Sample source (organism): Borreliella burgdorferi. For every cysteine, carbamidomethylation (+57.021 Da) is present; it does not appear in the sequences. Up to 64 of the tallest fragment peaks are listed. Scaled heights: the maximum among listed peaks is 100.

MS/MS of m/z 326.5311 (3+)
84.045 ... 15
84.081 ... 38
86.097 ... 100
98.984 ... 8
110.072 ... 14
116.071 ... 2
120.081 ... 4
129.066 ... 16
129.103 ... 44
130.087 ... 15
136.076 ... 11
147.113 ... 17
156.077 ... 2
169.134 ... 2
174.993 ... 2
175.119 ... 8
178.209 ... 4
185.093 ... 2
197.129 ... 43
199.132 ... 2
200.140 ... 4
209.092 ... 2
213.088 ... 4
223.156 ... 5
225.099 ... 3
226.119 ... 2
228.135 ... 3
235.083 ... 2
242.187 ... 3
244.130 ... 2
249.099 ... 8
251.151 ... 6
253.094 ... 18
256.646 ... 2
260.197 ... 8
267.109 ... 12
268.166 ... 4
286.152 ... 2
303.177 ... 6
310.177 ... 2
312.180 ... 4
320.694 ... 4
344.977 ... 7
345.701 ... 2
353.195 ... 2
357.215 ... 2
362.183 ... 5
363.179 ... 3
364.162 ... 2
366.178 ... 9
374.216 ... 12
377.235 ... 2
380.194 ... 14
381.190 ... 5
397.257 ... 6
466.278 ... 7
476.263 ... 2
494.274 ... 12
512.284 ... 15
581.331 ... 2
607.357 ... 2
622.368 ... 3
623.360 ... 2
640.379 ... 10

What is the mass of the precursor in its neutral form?
976.571 Da = 3 × (m/z − 1.00728).

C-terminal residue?
It is lysine (K).

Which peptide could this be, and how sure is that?
  (pyro)-EILKDHIK - 0.99

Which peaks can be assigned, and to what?
imm(L/I) 86.097, y1-H2O 129.103, a2 197.129, imm(K-NH3) 84.081, internal DH 253.094, y1 147.113, y4 512.284, y1-NH3 130.087, a1 84.045, imm(H) 110.072, y4-H2O 494.274, y5 640.379, internal DHI 366.178, y2 260.197, internal HI 251.151, y3 397.257, internal HI-CO 223.156, internal KDH 381.190, y5-NH3^2 312.180, y5^2 320.694, y5-H2O 622.368, internal DH-CO 225.099, y2-H2O 242.187, y6^2 377.235, y3^2 199.132, b5 581.331, y4^2 256.646, internal KD 244.130, internal LKD 357.215

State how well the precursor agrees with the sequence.
The computed m/z is 326.5308; the error is therefore +0.9 ppm.